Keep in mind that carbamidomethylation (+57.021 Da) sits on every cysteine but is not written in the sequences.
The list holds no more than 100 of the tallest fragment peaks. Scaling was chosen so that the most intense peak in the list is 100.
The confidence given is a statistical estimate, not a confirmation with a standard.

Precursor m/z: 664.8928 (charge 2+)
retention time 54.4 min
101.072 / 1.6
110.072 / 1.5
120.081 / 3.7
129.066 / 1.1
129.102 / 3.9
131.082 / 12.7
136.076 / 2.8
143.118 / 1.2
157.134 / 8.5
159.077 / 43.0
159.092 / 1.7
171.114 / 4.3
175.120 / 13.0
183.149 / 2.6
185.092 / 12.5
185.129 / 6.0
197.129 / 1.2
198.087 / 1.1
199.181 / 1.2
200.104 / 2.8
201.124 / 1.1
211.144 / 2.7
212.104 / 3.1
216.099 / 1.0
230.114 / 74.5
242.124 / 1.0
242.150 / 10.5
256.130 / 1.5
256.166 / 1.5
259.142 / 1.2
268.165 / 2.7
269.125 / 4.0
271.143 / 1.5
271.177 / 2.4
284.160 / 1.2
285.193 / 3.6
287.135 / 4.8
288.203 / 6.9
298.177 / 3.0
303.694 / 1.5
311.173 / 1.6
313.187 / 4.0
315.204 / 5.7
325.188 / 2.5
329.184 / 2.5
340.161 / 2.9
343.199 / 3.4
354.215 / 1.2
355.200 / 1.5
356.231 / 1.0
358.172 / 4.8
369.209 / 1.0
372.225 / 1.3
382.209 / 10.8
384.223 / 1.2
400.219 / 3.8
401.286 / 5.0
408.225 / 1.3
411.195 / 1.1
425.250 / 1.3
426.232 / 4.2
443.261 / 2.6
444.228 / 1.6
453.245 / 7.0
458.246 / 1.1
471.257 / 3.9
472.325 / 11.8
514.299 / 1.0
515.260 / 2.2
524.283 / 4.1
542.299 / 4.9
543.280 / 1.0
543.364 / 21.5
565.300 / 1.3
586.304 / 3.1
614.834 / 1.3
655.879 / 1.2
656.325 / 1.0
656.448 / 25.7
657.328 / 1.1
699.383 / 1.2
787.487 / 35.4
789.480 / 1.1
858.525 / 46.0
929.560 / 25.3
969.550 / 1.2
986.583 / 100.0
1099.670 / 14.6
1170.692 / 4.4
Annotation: 101.072 is GA-CO internal, 129.066 is GA internal, 131.082 is a2, 143.118 is LG-CO internal, 157.134 is AL-CO internal, 159.077 is b2, 171.114 is LG internal, 175.120 is y1, 185.129 is AL internal, 200.104 is GAA internal, 212.104 is b3-H2O, 230.114 is b3, 242.150 is ALG internal, 256.166 is AAL internal, 271.177 is y2-NH3, 288.203 is y2, 313.187 is AALG internal, 315.204 is a4, 325.188 is b4-H2O, 343.199 is b4, 372.225 is a5, 382.209 is b5-H2O, 400.219 is b5, 401.286 is y3, 443.261 is a6, 453.245 is b6-H2O, 471.257 is b6, 472.325 is y4, 514.299 is a7, 524.283 is b7-H2O, 542.299 is b7, 543.364 is y5, 655.879 is precursor-H2O²⁺, 656.448 is y6, 787.487 is y7, 858.525 is y8, 929.560 is y9, 969.550 is y10-NH3, 986.583 is y10, 1099.670 is y11
Top candidate: SAALGAAMLAAILR
Conf.: 0.99
Next best: nothing close
Mods: none; Molecular formula: C58H105N17O16S; Calculated mass: 1327.7646 Da; Mass error: +4.9 ppm; Cleavages seen: 12 of 13; Measured neutral mass: 1327.771 Da; Order not fixed by the main ion series: S1-A2

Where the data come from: Organism(s): Burkholderia sp. H5.7(2011). The sample: strain: SRS-46; genome: SAMN08567954; material: cells; treatment: untreated (no uranium); dose: 0 µM uranium; time: 1 day; medium: 4 M medium with 0.04% yeast extract. The digesting enzyme was trypsin. Instrument of acquisition: Q Exactive.